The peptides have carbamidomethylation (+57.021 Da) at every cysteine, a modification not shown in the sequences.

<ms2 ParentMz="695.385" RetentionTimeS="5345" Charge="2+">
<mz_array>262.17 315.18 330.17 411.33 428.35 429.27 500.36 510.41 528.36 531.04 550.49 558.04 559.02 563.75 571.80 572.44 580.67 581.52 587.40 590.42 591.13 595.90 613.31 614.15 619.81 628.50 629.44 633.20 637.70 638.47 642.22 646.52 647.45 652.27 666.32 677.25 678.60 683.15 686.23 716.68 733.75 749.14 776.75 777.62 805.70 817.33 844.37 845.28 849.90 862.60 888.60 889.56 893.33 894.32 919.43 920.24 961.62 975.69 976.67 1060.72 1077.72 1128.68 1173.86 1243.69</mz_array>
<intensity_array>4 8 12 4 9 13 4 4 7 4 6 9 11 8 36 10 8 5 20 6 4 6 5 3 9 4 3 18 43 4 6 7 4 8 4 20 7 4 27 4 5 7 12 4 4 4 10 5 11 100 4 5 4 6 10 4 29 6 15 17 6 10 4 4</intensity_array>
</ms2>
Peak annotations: y2 262.17; b3 330.17; b4-H2O 411.33; b4 429.27; a5 500.36; b5-H2O 510.41; b5 528.36; y9(2+) 531.04; y10(2+) 587.40; y5 or y11(2+) 652.27; precursor-H2O(2+) 686.23; y7 862.60; y8 961.62; y9 1060.72; b10 1128.68; y10 1173.86; b11 1243.69
Candidates, best first:
- SEIVVPIFKDDK: very strong
PTMs: none
Formula: C64H104N14O20
Calculated monoisotopic mass: 1388.7551 Da
Source protein: Uncharacterized protein (NWMN_1612, A0A0H3K914)
Protein positions: 108-119
Organism: Staphylococcus aureus
Stretches of unproven order: S1-E2, P6-D10

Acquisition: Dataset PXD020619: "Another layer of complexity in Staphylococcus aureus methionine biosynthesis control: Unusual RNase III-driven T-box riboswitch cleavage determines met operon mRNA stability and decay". Species sampled: Staphylococcus aureus subsp. aureus str. Newman. Protease: trypsin. Which fragmentation method? CID. MS2 resolution: low (0.5 m/z tolerance).